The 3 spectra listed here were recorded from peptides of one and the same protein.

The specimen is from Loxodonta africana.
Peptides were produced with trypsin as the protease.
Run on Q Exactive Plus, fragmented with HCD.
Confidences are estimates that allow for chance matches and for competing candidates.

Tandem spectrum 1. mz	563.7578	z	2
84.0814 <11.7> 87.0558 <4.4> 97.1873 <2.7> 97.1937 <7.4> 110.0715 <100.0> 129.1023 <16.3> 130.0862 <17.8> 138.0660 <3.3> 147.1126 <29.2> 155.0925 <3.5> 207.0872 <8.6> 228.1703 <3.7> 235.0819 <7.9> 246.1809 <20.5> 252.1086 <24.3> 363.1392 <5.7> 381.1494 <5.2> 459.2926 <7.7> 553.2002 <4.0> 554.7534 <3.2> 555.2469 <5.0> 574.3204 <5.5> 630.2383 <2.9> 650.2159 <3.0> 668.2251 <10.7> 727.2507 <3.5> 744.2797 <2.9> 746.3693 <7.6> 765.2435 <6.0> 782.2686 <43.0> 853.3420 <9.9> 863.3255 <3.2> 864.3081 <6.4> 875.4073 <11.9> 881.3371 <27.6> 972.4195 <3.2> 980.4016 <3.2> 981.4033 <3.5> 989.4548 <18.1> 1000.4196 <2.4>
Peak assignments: 147.11 is y1 +K, 246.18 is y2 +V, 459.29 is y4 +NV, 574.32 is y5 +D, 746.37 is y7 +GD, 875.41 is y8 +E, 989.45 is y9 +N, 252.11 is b2 +HN, 381.15 is b3 +E, 553.20 is b5 +GD, 668.23 is b6 +D, 782.27 is b7 +N, 881.34 is b8 +V, 980.40 is b9 +V, 129.10 is y1-H2O, 130.09 is y1-NH3, 228.17 is y2-H2O, 972.42 is y9-NH3, 235.08 is b2-NH3, 363.14 is b3-H2O, 650.22 is b6-H2O, 765.24 is b7-NH3, 863.33 is b8-H2O, 864.31 is b8-NH3, 853.34 is a8, 554.75 is precursor-H2O++, 555.25 is precursor-NH3++, 84.08 is Imm-K-NH3, 87.06 is Imm-N, 110.07 is Imm-H, 981.40 is b9 isotope
Best candidate: HNEGDDNVVK
How sure: high, 99%

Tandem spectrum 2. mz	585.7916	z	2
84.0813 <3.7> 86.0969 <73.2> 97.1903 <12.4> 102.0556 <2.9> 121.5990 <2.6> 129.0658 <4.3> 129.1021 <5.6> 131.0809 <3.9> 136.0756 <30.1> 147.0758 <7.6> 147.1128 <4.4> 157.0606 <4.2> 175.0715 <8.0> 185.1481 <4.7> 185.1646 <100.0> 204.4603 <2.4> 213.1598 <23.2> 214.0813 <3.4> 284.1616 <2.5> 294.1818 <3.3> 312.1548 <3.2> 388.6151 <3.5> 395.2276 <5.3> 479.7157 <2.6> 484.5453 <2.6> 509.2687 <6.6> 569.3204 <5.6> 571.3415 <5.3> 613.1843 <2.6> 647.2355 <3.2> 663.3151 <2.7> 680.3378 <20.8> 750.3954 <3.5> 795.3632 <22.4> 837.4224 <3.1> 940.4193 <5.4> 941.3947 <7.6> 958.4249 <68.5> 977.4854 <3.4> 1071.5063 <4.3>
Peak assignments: 147.11 is y1 +K, 294.18 is y2 +F, 395.23 is y3 +T, 509.27 is y4 +N, 680.34 is y6 +GN, 795.36 is y7 +D, 958.42 is y8 +Y, 479.72 is y8++, 1071.51 is y9 +I, 213.16 is b2 +VI, 129.10 is y1-H2O, 663.32 is y6-NH3, 940.42 is y8-H2O, 941.39 is y8-NH3, 185.16 is a2, 84.08 is Imm-K-NH3, 86.10 is Imm-L/I, 136.08 is Imm-Y
Best candidate: VIYDGNNTFK
How sure: high, 99%

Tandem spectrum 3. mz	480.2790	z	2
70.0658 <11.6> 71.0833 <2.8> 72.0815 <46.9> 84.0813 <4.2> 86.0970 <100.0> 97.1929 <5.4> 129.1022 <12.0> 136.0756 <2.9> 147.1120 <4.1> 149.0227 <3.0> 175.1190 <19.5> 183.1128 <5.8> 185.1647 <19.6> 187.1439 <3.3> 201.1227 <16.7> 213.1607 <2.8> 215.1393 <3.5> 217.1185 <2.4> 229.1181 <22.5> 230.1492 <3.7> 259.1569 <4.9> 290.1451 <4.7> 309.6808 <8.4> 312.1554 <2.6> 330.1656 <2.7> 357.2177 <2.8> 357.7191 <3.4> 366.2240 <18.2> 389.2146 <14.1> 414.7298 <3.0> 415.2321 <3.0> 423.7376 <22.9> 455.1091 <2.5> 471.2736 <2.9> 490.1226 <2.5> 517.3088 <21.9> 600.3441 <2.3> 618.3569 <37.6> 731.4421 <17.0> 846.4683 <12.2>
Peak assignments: 175.12 is y1 +R, 290.15 is y2 +D, 389.21 is y3 +V, 517.31 is y4 +K, 259.16 is y4++, 618.36 is y5 +T, 309.68 is y5++, 731.44 is y6 +L, 366.22 is y6++, 846.47 is y7 +D, 423.74 is y7++, 229.12 is b2 +LD, 600.34 is y5-H2O, 357.22 is y6-H2O++, 414.73 is y7-H2O++, 201.12 is a2, 471.27 is precursor-H2O++, 187.14 is int(LT-CO), 215.14 is int(LT), 230.15 is int(TK), 312.16 is int(DLT-H2O), 330.17 is int(DLT), 72.08 is Imm-V, 84.08 is Imm-K-NH3, 86.10 is Imm-L/I, 415.23 is y7-H2O++ isotope
Best candidate: LDLTKVDR
How sure: high, 99%

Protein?
Lipocalin/cytosolic fatty-acid binding domain-containing protein (G3TW30).

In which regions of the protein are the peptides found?
HNEGDDNVVK (16-25), VIYDGNNTFK (87-96), LDLTKVDR (154-161).

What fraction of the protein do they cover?
17% of the protein: 28 of 167 residues.